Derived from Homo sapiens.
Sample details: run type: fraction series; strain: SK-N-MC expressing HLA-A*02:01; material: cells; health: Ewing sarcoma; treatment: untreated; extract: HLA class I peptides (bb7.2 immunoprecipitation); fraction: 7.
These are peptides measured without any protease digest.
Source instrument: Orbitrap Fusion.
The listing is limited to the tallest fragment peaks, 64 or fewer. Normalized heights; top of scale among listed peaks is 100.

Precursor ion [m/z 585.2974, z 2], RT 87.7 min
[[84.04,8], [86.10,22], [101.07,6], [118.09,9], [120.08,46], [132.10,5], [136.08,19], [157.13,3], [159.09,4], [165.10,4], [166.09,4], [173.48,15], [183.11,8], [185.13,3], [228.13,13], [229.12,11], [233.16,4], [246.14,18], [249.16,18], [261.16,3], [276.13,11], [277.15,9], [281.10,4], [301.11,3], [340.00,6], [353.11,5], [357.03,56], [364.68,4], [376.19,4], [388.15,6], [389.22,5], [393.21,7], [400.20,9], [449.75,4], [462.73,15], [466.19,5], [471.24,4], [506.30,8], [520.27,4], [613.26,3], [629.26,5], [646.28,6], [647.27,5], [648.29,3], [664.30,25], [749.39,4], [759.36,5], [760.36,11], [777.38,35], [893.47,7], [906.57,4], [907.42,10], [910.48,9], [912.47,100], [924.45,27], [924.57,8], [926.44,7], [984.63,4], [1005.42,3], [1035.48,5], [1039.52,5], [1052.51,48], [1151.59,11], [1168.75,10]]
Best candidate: YISNGELFQV
Posterior probability: 0.99
Also possible: none
Explained intensity: 55%
Backbone bonds with an ion: 5 of 9
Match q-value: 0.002
Order not shown by the fragments: Y1-I2, S3-E6
Assignments:
84.04,imm(E-H2O)
86.10,imm(L/I)
101.07,imm(Q)
118.09,y1
120.08,imm(F)
136.08,imm(Y)
228.13,y2-H2O
229.12,y2-NH3
233.16,LF-CO internal
246.14,y2
249.16,a2
261.16,LF internal
276.13,FQ internal
277.15,b2
301.11,NGE internal
376.19,y3-NH3
388.15,SNGE internal
389.22,LFQ internal
393.21,y3
506.30,y4
646.28,b6-H2O
647.27,b6-NH3
664.30,b6
749.39,a7
759.36,b7-H2O
760.36,b7-NH3
777.38,b7
907.42,b8-NH3
924.45,b8
1035.48,b9-NH3
1052.51,b9